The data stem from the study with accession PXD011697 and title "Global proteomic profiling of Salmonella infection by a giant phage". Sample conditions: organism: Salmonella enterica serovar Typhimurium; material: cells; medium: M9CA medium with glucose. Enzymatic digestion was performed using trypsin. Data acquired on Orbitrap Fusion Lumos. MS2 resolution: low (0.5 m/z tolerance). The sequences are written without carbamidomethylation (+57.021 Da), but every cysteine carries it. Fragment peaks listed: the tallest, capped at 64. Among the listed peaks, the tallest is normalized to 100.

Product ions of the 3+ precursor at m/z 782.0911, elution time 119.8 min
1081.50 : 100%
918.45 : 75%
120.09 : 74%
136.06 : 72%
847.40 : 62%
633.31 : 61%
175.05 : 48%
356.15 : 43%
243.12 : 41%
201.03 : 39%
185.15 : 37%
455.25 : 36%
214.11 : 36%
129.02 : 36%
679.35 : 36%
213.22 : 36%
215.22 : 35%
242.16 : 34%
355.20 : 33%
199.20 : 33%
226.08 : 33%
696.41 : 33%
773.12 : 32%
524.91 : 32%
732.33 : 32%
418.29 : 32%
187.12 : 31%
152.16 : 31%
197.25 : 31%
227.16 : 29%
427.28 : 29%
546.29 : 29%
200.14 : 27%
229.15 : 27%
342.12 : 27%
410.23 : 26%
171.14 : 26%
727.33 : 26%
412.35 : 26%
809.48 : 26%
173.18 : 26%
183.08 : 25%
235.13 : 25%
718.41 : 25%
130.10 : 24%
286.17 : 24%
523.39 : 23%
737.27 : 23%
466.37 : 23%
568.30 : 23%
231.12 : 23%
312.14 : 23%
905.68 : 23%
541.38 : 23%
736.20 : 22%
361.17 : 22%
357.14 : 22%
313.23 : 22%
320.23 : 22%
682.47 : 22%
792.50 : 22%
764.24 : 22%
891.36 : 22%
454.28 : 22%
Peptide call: GAVNLQIIVNQLYADVSQGSVR - almost certain
Chemical formula: C102H170N30O33
Share of listed intensity explained: 38%
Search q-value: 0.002
Peptide ends: one end was not made by the enzyme
Assignments: y1+ = 175.05; y3+ = 361.17; y4+ = 418.29; y5+ = 546.29; y6+ = 633.31; y7+ = 732.33; y8+ = 847.40; y9+ = 918.45; y10+ = 1081.50; y10++ = 541.38; b2+ = 129.02; b4+ = 342.12; b5+ = 455.25; b7+ = 696.41; b8+ = 809.48; b7-NH3+ = 679.35; b8-NH3+ = 792.50; a5+ = 427.28; Y immonium = 136.06